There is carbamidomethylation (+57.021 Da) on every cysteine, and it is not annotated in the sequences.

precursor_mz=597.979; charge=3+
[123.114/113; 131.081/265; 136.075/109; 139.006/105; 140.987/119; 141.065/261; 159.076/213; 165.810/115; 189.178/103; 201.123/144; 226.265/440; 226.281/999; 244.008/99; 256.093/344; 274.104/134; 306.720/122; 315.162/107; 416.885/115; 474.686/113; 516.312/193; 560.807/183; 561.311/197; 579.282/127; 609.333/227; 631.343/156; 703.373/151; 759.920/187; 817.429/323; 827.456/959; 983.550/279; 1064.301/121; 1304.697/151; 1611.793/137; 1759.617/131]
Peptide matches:
  GTDITSPHGVPVDLLDR [near certain]
Chemical formula: C77H126N22O27; Theoretical neutral mass: 1790.9163 Da; Matched intensity: 56%; Bond coverage: 10 of 16; Protein's organism: Chlamydomonas reinhardtii
Fragment matches:
516.31  y4
631.34  y5
827.46  y7
983.55  y9
560.81  y10^2+
609.33  y11^2+
1304.70  y12
703.37  y13^2+
759.92  y14^2+
817.43  y15^2+
159.08  b2
274.10  b3
141.07  b2-H2O
256.09  b3-H2O
131.08  a2
561.31  y10^2+ iso1

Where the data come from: Species in the dataset: Synechocystis sp. PCC 6803 and Chlamydomonas reinhardtii. Conditions of this sample: extract: co-immunoprecipitation eluate, in-gel trypsin digest. The peptides come from proteins digested with trypsin. Precursors were fragmented using HCD.